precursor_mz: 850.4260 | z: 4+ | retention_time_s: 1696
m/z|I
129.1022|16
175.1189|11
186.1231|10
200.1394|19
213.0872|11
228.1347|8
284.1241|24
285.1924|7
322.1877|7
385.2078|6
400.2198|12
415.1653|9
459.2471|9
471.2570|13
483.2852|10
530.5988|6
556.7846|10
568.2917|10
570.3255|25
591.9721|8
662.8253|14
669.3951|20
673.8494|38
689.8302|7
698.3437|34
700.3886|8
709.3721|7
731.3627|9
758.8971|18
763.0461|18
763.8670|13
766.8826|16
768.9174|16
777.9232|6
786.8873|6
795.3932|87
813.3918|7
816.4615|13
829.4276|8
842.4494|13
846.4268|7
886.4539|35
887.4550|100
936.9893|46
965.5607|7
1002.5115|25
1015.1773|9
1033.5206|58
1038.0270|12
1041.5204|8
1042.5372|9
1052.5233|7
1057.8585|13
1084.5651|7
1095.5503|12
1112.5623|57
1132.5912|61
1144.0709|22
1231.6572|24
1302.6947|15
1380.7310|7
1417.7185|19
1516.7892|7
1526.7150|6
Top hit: NLQGIRNMGGAPDAMVAIGADHEDIAIREAHR
Reliability: almost certain, 99%
Alternative assignments: nothing close
Mods: none
Elemental formula: C141H232N48O46S2
Theoretical neutral mass: 3397.6732 Da
Precursor mass error: +0.5 ppm
Share of listed intensity explained: 59%
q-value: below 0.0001
Protein: Small ribosomal subunit protein uS2 (rpsB, B2UPX6)
Organism: Akkermansia muciniphila
Measured neutral mass: 3397.675 Da
Marked peaks:
887.4550 → y16^2
795.3932 → y14^2
1112.5623 → b11
936.9893 → y17^2
673.8494 → y11^2
698.3437 → b14^2
1002.5115 → y18^2
284.1241 → int(APD)
1144.0709 → y21^2
200.1394 → a2
763.0461 → y21^3
766.8826 → y13^2
662.8253 → b13^2
1057.8585 → y30^3
763.8670 → b15^2
1038.0270 → y19^2
175.1189 → y1
213.0872 → int(PD)
483.2852 → y8^2
568.2917 → y15^3
556.7846 → b11^2
1015.1773 → y29^3
415.1653 → int(PDAM)
731.3627 → y12^2
228.1347 → b2
1041.5204 → b10
591.9721 → y16^3
1084.5651 → a11
689.8302 → b14-NH3^2
965.5607 → y8
813.3918 → b16^2
530.5988 → y14^3
786.8873 → y14-NH3^2
1526.7150 → b15

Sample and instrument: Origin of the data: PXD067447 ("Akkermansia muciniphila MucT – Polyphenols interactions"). The sample is from Akkermansia muciniphila ATCC BAA-835. The sample: strain: MucT (ATCC BAA-835); material: cells; medium: basal medium; treatment: vehicle control; time: 21 h. Digestion of the proteins employed trypsin. For these measurements the instrument was Orbitrap Exploris 480 and fragmentation was done by HCD.